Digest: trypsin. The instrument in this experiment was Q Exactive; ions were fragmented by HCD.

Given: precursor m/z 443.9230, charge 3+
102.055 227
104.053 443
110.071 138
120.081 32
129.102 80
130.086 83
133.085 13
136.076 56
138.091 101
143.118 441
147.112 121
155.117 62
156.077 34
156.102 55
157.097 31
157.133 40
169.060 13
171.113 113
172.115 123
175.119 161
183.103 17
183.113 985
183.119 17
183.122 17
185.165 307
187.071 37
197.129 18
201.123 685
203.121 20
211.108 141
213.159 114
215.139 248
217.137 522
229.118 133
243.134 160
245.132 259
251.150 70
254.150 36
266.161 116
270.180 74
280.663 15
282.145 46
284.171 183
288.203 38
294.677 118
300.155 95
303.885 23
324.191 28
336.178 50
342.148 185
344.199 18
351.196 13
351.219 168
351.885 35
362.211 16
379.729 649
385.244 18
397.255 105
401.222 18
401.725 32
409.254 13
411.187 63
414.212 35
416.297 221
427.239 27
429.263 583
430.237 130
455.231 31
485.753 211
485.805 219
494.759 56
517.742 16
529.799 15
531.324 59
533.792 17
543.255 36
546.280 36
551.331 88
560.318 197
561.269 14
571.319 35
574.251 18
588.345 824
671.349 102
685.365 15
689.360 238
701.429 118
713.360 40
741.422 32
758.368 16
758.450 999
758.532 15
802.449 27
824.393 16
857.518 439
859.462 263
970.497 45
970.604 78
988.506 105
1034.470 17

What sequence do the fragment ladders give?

In neutral form, the 3+ precursor at m/z 443.9230 has a mass of 1328.747 Da.

With water plus a proton (19.018) as the starting point, the y ladder from the C-terminus reads:
y1 175.119: +156.101 = R
y2 288.203: +113.084 = L/I
y3 416.297: +128.094 = K
y4 531.324: +115.027 = D
y5 588.345: +57.021 = G
y6 701.429: +113.084 = L/I
y7 758.450: +57.021 = G
y8 857.518: +99.068 = V
y9 970.604: +113.086 = L/I
Remainder from the last y ion to MH+: 359.15 = an unassigned stretch

These steps get as far as [359.15]LVGLGDKLR, leaving the gaps open. Each L may be isoleucine.

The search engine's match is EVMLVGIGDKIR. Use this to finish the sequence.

- EVM: calculated 359.151, observed 359.15
Total: 1328.749 Da calculated, 1328.747 Da from the precursor.

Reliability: very strong, 99%
Fragment matches: 102.055 [a1]; 104.053 [imm M]; 129.102 [VG-28 internal]; 143.118 [GI-28 internal]; 157.097 [VG internal]; 171.113 [GI internal]; 175.119 [y1]; 185.165 [LV-28 internal]; 201.123 [a2]; 211.108 [b2-18]; 213.159 [LV internal]; 217.137 [ML-28 internal]; 229.118 [b2]; 245.132 [ML internal]; 270.180 [LVG internal]; 288.203 [y2]; 294.677 [y5^2]; 342.148 [b3-18]; 344.199 [VML internal]; 351.219 [y6^2]; 379.729 [y7^2]; 401.222 [MLVG internal]; 416.297 [y3]; 429.263 [y8^2]; 455.231 [b4-18]; 485.805 [y9^2]; 531.324 [y4]; 551.331 [y10^2]; 571.319 [y5-17]; 588.345 [y5]; 701.429 [y6]; 741.422 [y7-17]; 758.450 [y7]; 857.518 [y8]; 970.604 [y9]